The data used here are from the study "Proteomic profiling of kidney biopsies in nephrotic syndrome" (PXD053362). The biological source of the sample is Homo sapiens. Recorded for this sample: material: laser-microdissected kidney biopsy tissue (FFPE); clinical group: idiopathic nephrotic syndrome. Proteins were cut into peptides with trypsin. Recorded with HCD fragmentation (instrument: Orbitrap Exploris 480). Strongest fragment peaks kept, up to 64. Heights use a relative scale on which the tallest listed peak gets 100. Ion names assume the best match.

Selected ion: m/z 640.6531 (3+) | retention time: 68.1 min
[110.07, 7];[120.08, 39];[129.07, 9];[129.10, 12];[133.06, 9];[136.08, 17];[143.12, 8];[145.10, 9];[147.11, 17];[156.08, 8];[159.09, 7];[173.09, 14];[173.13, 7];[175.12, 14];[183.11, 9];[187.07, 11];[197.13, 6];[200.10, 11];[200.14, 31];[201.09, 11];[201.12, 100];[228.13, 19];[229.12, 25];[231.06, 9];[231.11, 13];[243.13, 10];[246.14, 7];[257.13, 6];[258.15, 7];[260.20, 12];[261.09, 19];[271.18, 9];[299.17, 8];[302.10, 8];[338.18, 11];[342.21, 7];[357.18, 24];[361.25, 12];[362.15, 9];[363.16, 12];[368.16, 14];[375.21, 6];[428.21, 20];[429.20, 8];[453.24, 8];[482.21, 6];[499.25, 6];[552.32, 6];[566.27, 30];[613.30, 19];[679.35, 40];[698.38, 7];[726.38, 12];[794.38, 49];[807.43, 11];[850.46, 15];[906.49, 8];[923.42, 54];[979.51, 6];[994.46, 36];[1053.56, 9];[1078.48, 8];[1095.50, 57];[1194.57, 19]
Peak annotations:
y1 +R 175.12
y2 +Y 338.18
y4 +NN 566.27
y5 +L 679.35
y6 +D 794.38
y7 +E 923.42
y8 +A 994.46
y9 +T 1095.50
y10 +V 1194.57
b2 +DI 229.12
b3 +Q 357.18
b4 +A 428.21
b5 +A 499.25
b7 +GG 613.30
b8 +I 726.38
y9-NH3 1078.48
b9-H2O 807.43
b11-H2O 979.51
a2 201.12
internal AG 129.07
internal TA-CO 145.10
internal TA 173.09
internal QA 200.10
internal LN-CO 200.14
internal AE 201.09
internal LN 228.13
internal AAGG 257.13
internal AGGI 299.17
internal AEDL 429.20
imm(Y) 136.08
Hits:
1. DIQAAGGIVTAEDLNNYR (firm, 99%)
Modifications: none; Calculated monoisotopic mass: 1918.9385 Da; Share of listed intensity explained: 66%; Observed mass: 1918.937 Da